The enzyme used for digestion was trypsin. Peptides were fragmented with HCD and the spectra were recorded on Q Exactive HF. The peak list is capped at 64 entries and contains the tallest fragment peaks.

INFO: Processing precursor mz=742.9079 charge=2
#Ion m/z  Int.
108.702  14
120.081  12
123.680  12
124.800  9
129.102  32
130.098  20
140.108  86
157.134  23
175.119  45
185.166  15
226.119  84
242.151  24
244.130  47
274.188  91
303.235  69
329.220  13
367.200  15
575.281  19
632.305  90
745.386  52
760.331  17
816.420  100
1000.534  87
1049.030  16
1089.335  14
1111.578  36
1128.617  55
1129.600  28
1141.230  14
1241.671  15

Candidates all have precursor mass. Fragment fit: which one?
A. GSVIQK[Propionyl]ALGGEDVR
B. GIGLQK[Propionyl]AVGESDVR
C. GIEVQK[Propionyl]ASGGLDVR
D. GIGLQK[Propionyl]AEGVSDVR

A
Ion types: b and y; matched: 10 for A, 2 for B, 2 for C and 2 for D.

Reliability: 0.90
Ions assigned: 816.420 = y8 | 274.188 = y2 | 632.305 = y6 | 1000.534 = y9 | 226.119 = b3-H2O | 1128.617 = y10 | 745.386 = y7 | 244.130 = b3 | 175.119 = y1 | 1111.578 = y10-NH3 | 242.151 = internal-IQ | 575.281 = y5 | 1241.671 = y11